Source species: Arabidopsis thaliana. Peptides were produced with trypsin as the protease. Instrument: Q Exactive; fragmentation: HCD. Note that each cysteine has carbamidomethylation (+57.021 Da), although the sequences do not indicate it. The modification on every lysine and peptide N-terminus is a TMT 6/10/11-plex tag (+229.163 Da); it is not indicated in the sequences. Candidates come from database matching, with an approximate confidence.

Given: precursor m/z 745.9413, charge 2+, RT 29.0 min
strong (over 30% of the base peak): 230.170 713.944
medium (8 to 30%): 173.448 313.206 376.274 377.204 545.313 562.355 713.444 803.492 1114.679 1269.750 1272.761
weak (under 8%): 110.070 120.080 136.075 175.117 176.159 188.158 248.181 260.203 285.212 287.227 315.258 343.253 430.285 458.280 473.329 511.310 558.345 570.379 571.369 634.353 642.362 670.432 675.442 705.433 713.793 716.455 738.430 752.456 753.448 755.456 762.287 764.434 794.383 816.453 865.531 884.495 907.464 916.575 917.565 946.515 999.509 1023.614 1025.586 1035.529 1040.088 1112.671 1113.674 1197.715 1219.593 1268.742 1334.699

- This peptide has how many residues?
  Length: 8 residues.

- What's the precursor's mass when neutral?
  1489.868 Da, from (m/z − 1.00728) × 2.

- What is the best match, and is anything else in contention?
  M[Oxidation]PTIQLWK - 99%

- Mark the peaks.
  376.27: y1+
562.36: y2+
675.44: y3+
803.49: y4+
916.58: y5+
1114.68: y7+
377.20: b1+
816.45: b5+
865.53: b6-CH4SO+
713.94: parent-CH4SO++
230.17: tag ion

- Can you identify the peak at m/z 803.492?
  m/z 803.492 represents y4+, namely the last 4 residues (QLWK), charge 1+.